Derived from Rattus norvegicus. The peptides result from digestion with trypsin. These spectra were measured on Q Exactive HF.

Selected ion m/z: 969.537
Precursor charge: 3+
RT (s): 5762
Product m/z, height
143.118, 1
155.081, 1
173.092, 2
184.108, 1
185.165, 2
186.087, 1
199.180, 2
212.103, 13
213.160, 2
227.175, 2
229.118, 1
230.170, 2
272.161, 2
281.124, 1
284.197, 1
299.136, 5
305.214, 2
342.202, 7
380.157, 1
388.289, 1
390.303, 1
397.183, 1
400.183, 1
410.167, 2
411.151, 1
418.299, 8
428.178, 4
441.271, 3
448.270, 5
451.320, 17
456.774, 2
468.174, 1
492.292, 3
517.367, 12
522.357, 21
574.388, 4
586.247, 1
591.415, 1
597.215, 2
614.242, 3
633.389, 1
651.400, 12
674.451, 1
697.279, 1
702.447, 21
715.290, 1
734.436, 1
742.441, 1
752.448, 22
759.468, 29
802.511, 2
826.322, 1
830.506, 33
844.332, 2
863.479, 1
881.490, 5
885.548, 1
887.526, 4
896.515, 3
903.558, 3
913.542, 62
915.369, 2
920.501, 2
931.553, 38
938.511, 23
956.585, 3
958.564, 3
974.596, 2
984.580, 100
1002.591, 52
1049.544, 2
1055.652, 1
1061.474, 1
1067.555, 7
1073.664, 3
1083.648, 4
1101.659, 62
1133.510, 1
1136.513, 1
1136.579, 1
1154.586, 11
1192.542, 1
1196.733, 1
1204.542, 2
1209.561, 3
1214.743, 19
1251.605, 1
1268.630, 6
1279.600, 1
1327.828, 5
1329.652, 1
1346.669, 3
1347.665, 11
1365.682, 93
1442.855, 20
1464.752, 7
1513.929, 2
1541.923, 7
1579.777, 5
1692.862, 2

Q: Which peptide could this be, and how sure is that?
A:
1. (tmtpro)-LVGQGATAVLLDVPNSEGETEAK(tmtpro)	very high, 99%

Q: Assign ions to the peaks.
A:
internal-AT-H2O	155.081
internal-AT	173.092
internal-PN-CO	184.108
internal-VL-CO	185.165
internal-GQ	186.087
internal-LL-CO	199.180
internal-PN	212.103
internal-VL	213.160
internal-LL	227.175
internal-LD	229.118
internal-TAV	272.161
internal-PNS-H2O	281.124
internal-AVL	284.197
internal-PNS	299.136
cleaved tag	305.214
internal-LLD	342.202
a1	390.303
b1	418.299
internal-PNSE	428.178
internal-VLLD	441.271
y1	451.320
b2	517.367
y2	522.357
b3	574.388
internal-PNSEGE	614.242
y3-H2O	633.389
y3	651.400
a4	674.451
b4	702.447
y4-H2O	734.436
b5-NH3	742.441
y4	752.448
b5	759.468
a6	802.511
b6	830.506
y5-H2O	863.479
y5	881.490
a7	903.558
b7-H2O	913.542
y6-H2O	920.501
b7	931.553
y6	938.511
a8	974.596
b8-H2O	984.580
b8	1002.591
y7-H2O	1049.544
y7	1067.555
a9	1073.664
b9-H2O	1083.648
b9	1101.659
y8-H2O	1136.579
y8	1154.586
b10-H2O	1196.733
b10	1214.743
y9-NH3	1251.605
y9	1268.630
b11	1327.828
y10-H2O	1347.665
y10	1365.682
b12	1442.855
y11	1464.752
a13	1513.929
b13	1541.923
y12	1579.777
y13	1692.862

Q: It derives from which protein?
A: 3-hydroxyacyl-CoA dehydrogenase type-2 (Hsd17b10, O70351), residues 30 to 52.

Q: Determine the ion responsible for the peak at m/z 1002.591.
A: The peak at m/z 1002.591 is assigned to b8, which represents the first 8 residues (LVGQGATA), charge 1+.

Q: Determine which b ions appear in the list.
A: b1, b2, b3, b4, b5, b6, b7, b8, b9, b10, b11, b12 and b13.